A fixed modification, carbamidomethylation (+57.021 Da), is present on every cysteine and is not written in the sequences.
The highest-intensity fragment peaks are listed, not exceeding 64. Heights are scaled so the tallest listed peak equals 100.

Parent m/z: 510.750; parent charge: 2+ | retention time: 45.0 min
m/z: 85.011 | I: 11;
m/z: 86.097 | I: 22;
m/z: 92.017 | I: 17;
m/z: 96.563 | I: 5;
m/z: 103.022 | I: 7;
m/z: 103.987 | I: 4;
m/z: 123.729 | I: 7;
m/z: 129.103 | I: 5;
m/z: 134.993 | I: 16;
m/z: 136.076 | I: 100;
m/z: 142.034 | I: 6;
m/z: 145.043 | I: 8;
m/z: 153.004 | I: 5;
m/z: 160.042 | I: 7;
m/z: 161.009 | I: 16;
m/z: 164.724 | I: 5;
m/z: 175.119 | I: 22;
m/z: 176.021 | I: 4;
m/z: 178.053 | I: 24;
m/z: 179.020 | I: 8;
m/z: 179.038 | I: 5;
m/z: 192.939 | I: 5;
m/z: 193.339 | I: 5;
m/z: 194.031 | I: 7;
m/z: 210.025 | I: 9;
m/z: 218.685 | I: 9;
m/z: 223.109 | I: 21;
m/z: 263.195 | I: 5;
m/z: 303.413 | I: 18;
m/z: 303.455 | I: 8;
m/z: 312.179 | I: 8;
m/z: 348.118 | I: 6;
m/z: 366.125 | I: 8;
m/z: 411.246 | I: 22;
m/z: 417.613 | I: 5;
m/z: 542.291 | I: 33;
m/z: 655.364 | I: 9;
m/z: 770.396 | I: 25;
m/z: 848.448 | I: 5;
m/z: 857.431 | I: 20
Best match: YSDIMVHR, probability 99%
Modified residues: none
Chemical formula: C44H69N13O13S
Calculated mass: 1019.4859 Da
Cleavages seen: 7 of 7
Protein: Exosome complex exonuclease RRP44 (Dvir\GJ23805, B4LXN5)
Protein positions: 790-797
Organism: Drosophila virilis
Order taken from the database: none
Peaks accounted for: 175.12 is y1, 312.18 is y2, 411.25 is y3, 542.29 is y4, 655.36 is y5, 770.40 is y6, 857.43 is y7, 366.13 is b3, 348.12 is b3-H2O, 223.11 is a2, 86.10 is imm. L/I, 136.08 is imm. Y

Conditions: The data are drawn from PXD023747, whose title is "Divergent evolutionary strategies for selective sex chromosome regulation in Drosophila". This sample is of Drosophila virilis origin. The study asks how the dosage compensation complex selects X-chromosome binding sites in Drosophila virilis compared with D. melanogaster. FLAG-tagged virilis MSL2 was affinity-purified and its interacting proteins identified by label-free mass spectrometry against FLAG-only control pull-downs, with 4 biological replicates each. Experimental condition: treatment: FLAG-only control pull-down; extract: anti-FLAG affinity purification, on-bead tryptic digest. The proteins had been digested by trypsin. The measurements used Q Exactive HF as the mass spectrometer and HCD for fragmentation.